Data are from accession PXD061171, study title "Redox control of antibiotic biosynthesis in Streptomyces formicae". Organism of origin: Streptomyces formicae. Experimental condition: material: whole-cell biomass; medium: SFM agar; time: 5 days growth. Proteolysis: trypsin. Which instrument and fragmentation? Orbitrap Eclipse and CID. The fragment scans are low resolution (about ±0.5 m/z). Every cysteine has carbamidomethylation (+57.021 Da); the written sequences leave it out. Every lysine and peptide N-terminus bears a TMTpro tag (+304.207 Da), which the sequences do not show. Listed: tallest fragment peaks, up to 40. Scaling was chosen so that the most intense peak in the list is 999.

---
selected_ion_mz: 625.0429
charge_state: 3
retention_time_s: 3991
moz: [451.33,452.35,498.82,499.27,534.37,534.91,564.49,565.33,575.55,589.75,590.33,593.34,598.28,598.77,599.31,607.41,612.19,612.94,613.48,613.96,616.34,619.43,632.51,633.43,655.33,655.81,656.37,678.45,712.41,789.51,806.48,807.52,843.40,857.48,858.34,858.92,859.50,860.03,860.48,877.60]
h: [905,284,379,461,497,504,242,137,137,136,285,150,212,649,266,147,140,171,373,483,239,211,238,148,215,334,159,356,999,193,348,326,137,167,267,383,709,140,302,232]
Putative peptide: LVDLNHAQNIK, 99%
Elemental formula: C71[13C]14H143N19[15N]4O23; Calculated mass: 1872.1078 Da; Explained intensity: 42%; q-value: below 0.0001; Protein: DNA-directed RNA polymerase subunit beta' (rpoC, A0ABY3WDV2); Neutral mass: 1872.107 Da; Order not shown by the fragments: L1-D3, L4-N5
Peak assignments: 451.33 (y1), 452.35 (y1 13C), 498.82 (b6++), 534.37 (b7++), 564.49 (y2), 598.77 (b8++), 632.51 (b3), 655.81 (b9++), 678.45 (y3), 789.51 (y4-NH3), 806.48 (y4), 859.50 (b5), 877.60 (y5)